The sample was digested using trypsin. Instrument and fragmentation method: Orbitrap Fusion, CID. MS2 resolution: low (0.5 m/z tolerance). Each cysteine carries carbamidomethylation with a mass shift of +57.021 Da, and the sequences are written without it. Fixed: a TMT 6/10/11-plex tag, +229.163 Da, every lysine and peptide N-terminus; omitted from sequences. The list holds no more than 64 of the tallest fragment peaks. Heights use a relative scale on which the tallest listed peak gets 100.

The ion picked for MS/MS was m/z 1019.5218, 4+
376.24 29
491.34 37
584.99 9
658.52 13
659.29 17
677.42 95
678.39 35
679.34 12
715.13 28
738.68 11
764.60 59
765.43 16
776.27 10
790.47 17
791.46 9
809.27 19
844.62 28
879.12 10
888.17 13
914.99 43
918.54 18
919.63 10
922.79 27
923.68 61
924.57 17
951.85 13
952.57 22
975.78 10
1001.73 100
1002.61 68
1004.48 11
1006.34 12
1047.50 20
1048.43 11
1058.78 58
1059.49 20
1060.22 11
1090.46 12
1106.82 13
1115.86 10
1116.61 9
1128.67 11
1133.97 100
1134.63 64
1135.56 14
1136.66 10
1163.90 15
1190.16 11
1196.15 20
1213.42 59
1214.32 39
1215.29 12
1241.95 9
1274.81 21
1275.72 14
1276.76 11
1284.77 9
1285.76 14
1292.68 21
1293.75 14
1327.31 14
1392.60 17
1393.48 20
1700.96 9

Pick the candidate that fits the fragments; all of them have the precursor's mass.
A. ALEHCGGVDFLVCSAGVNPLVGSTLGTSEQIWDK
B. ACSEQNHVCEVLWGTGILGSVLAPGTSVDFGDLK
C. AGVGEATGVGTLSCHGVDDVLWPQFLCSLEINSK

A, that is, ALEHCGGVDFLVCSAGVNPLVGSTLGTSEQIWDK. Count the b and y ions that match: 26 for A, 9 for B and 5 for C.

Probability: 0.99
Peak assignments: b17++ (1001.73), y3 (677.42), y7 (1134.63), b15++ (923.68), b12++ (764.60), b21++ (1213.42), b18++ (1058.78), y2 (491.34), y3 iso1 (678.39), y1 (376.24), b11++ (715.13), b13++ (844.62), y9 (1292.68), y22++ (1274.81), y6 (1047.50), y5 (918.54), y3-H2O (659.29), b25++ (1392.60), y4 (790.47), b20++ (1163.90), y7 iso1 (1135.56), y9 iso1 (1293.75), y19-H2O++ or b19++ (1106.82), b10++ (658.52), b14++ (888.17), y6 iso1 (1048.43), y5 iso1 (919.63), y19++ (1115.86), y4 iso1 (791.46), y7-H2O (1116.61), b9++ (584.99), b22++ (1241.95)